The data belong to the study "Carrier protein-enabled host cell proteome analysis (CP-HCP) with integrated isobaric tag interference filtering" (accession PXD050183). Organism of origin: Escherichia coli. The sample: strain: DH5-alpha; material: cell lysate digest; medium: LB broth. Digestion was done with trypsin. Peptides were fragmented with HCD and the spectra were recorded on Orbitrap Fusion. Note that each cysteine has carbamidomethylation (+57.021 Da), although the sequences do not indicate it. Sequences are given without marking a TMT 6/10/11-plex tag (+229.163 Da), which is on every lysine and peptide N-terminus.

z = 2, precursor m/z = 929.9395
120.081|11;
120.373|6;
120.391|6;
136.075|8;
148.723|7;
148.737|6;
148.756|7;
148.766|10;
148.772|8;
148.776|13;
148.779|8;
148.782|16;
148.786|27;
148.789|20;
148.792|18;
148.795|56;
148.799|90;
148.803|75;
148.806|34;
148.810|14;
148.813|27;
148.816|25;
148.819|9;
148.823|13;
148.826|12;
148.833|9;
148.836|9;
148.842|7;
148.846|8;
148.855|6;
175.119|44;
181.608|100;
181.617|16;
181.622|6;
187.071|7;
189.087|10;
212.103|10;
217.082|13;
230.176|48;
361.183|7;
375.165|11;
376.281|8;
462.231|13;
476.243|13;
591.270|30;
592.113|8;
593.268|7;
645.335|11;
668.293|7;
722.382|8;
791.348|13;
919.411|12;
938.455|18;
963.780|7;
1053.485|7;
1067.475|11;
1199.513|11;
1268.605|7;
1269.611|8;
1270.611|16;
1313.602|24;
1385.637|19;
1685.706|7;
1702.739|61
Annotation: 175.12 (y1 +R), 1268.61 (y10), 476.24 (b2 +MD), 591.27 (b3 +D), 791.35 (b5 +AE), 919.41 (b6 +Q), 645.34 (y5-NH3), 462.23 (y7-NH3++), 120.08 (Imm-F), 136.08 (Imm-Y), 1269.61 (y10 13C)
First choice: MDDAEQFMPNYLR
Confidence in the match: 65%
Neutral mass: 1857.864 Da